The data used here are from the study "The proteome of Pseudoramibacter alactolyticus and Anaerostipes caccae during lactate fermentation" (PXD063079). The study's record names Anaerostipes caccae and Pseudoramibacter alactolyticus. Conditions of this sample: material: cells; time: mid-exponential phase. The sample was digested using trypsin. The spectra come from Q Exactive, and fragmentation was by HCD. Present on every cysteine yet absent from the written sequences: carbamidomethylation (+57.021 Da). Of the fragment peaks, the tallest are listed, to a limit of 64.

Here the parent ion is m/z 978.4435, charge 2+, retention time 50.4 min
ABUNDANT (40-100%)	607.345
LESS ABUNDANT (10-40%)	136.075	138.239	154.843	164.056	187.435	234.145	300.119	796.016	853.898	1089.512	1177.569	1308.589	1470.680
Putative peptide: TDTVTMMSYGFDPYLSK
Confidence: 0.60
Other contenders: something else 0.40
Peak identities: y5 (607.345) | y9 (1089.512) | b3-H2O (300.119) | Imm-Y (136.075) | y2 (234.145)